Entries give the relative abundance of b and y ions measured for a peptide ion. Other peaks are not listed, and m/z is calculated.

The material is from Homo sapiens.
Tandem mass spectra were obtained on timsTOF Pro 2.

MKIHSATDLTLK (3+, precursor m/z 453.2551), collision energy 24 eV
m/z 373.227 intensiteit 365 = b3
m/z 474.329 intensiteit 375 = y4
m/z 493.269 intensiteit 739 = y9^2
m/z 597.318 intensiteit 230 = b5
m/z 613.859 intensiteit 999 = y11^2
m/z 690.403 intensiteit 259 = y6
m/z 761.440 intensiteit 96 = y7
m/z 848.472 intensiteit 471 = y8
m/z 985.531 intensiteit 384 = y9

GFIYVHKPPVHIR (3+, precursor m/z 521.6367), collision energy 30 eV
m/z 288.203 intensiteit 152 = y2
m/z 311.195 intensiteit 379 = y5^2
m/z 318.181 intensiteit 348 = b3
m/z 359.722 intensiteit 70 = y6^2
m/z 423.237 intensiteit 70 = b7^2
m/z 423.769 intensiteit 247 = y7^2
m/z 425.262 intensiteit 519 = y3
m/z 492.299 intensiteit 354 = y8^2
m/z 524.330 intensiteit 139 = y4
m/z 621.383 intensiteit 209 = y5
m/z 623.364 intensiteit 493 = y10^2
m/z 679.906 intensiteit 285 = y11^2
m/z 718.436 intensiteit 999 = y6
m/z 846.531 intensiteit 557 = y7
m/z 983.590 intensiteit 234 = y8

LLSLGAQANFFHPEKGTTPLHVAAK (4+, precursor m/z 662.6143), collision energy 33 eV
m/z 314.207 intensiteit 307 = b3
m/z 388.255 intensiteit 121 = y4
m/z 525.314 intensiteit 845 = y5
m/z 561.835 intensiteit 900 = y11^2
m/z 674.883 intensiteit 999 = y13^2
m/z 735.451 intensiteit 121 = y7
m/z 743.412 intensiteit 110 = y14^2
m/z 754.446 intensiteit 252 = b8
m/z 816.946 intensiteit 714 = y15^2
m/z 947.502 intensiteit 450 = y17^2
m/z 1082.568 intensiteit 263 = y20^2
m/z 1111.079 intensiteit 252 = y21^2
m/z 1348.758 intensiteit 274 = y13

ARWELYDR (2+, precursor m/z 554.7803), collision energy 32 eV
m/z 228.146 intensiteit 245 = b2
m/z 414.225 intensiteit 255 = b3
m/z 453.209 intensiteit 887 = y3
m/z 543.267 intensiteit 265 = b4
m/z 566.293 intensiteit 245 = y4
m/z 656.352 intensiteit 856 = b5
m/z 695.336 intensiteit 591 = y5
m/z 819.415 intensiteit 520 = b6
m/z 881.415 intensiteit 999 = y6
m/z 934.442 intensiteit 449 = b7

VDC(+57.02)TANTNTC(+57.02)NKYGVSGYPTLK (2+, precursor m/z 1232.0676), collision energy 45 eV
m/z 458.297 intensiteit 999 = y4
m/z 678.382 intensiteit 641 = y6
m/z 762.309 intensiteit 567 = b7
m/z 876.352 intensiteit 149 = b8
m/z 921.504 intensiteit 507 = y9
m/z 1084.567 intensiteit 194 = y10
m/z 1212.662 intensiteit 895 = y11
m/z 1542.631 intensiteit 149 = b13

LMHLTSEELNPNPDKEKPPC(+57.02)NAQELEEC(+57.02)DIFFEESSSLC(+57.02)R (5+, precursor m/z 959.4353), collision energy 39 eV
m/z 335.150 intensiteit 412 = y2
m/z 382.191 intensiteit 510 = b3
m/z 448.234 intensiteit 356 = y3
m/z 495.275 intensiteit 161 = b4
m/z 535.266 intensiteit 999 = y4
m/z 557.745 intensiteit 217 = y9^2
m/z 584.787 intensiteit 643 = b10^2
m/z 596.323 intensiteit 342 = b5
m/z 622.298 intensiteit 713 = y5
m/z 631.280 intensiteit 286 = y10^2
m/z 683.354 intensiteit 259 = b6
m/z 690.335 intensiteit 77 = b12^2
m/z 709.330 intensiteit 580 = y6
m/z 825.350 intensiteit 426 = y13^2
m/z 838.372 intensiteit 412 = y7
m/z 924.943 intensiteit 363 = b16^2
m/z 967.415 intensiteit 147 = y8
m/z 988.991 intensiteit 224 = b17^2
m/z 1054.524 intensiteit 251 = b9
m/z 1114.483 intensiteit 328 = y9
m/z 1168.567 intensiteit 77 = b10
m/z 1261.552 intensiteit 482 = y10
m/z 1387.150 intensiteit 77 = b24^2

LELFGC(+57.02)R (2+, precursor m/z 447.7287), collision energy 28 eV
m/z 243.134 intensiteit 585 = b2
m/z 335.150 intensiteit 487 = y2
m/z 356.218 intensiteit 227 = b3
m/z 392.171 intensiteit 552 = y3
m/z 539.240 intensiteit 788 = y4
m/z 652.324 intensiteit 999 = y5
m/z 781.366 intensiteit 171 = y6

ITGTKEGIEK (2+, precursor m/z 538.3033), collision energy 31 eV
m/z 501.303 intensiteit 510 = b5
m/z 575.304 intensiteit 204 = y5
m/z 630.346 intensiteit 673 = b6
m/z 687.367 intensiteit 530 = b7
m/z 703.398 intensiteit 489 = y6
m/z 800.451 intensiteit 224 = b8
m/z 804.446 intensiteit 510 = y7
m/z 861.468 intensiteit 979 = y8
m/z 962.515 intensiteit 999 = y9

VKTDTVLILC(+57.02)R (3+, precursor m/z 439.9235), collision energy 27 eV
m/z 228.171 intensiteit 548 = b2
m/z 329.218 intensiteit 256 = b3
m/z 335.150 intensiteit 73 = y2
m/z 444.245 intensiteit 305 = b4
m/z 448.234 intensiteit 877 = y3
m/z 545.293 intensiteit 305 = b5
m/z 561.318 intensiteit 999 = y4
m/z 644.361 intensiteit 67 = b6
m/z 674.402 intensiteit 213 = y5
m/z 870.529 intensiteit 225 = b8

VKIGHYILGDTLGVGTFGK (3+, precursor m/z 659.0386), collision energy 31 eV
m/z 462.787 intensiteit 999 = b8^2
m/z 608.340 intensiteit 999 = y6
m/z 665.362 intensiteit 755 = y7
m/z 778.446 intensiteit 222 = y8
m/z 1164.626 intensiteit 244 = y12
m/z 1197.663 intensiteit 444 = b11

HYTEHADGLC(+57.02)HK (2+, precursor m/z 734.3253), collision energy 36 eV
m/z 301.130 intensiteit 876 = b2
m/z 531.220 intensiteit 815 = b4
m/z 557.286 intensiteit 353 = y4
m/z 614.308 intensiteit 184 = y5
m/z 668.279 intensiteit 799 = b5
m/z 729.335 intensiteit 154 = y6
m/z 854.343 intensiteit 200 = b7
m/z 937.431 intensiteit 999 = y8
m/z 1167.521 intensiteit 415 = y10
m/z 1321.538 intensiteit 154 = b11